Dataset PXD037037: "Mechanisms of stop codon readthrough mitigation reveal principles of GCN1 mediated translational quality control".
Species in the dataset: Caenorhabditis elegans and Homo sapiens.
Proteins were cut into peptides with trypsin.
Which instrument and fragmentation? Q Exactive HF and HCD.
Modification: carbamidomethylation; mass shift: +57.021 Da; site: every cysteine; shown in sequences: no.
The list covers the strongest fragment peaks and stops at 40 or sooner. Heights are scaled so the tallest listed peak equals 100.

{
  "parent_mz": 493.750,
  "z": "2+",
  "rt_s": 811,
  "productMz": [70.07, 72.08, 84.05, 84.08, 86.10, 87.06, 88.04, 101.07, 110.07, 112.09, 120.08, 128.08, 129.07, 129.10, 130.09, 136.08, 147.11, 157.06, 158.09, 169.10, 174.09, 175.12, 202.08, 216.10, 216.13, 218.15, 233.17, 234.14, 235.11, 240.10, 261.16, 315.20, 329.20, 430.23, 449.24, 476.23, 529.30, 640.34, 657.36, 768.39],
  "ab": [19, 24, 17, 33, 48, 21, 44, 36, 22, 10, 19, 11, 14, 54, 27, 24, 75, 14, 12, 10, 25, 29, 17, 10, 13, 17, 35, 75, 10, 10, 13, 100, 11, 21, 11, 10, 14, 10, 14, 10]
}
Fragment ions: y1+ 147.11, y2+ 218.15, y3+ 315.20, y4+ 430.23, y5+ 529.30, y6+ 657.36, b2+ 202.08, y1-H2O+ 129.10, y1-NH3+ 130.09, y6-NH3+ 640.34, y7-NH3+ 768.39, a1+ 87.06, a2+ 174.09, immonium P 70.07, immonium V 72.08, immonium Q-NH3 84.05, immonium K-NH3 84.08, immonium D 88.04, immonium Q 101.07
Top candidate: NSQQVDPAK
Probability correct: 99%
Mods: none | Calculated mass: 985.4829 Da | Backbone bonds with an ion: 7 of 8 | Protein: Altered inheritance of mitochondria protein 36, mitochondrial (C30H6.9, Q9XVR5) | Location: 22-30 | Organism: Caenorhabditis elegans | Neutral mass: 985.485 Da | Termini: one end was not made by the enzyme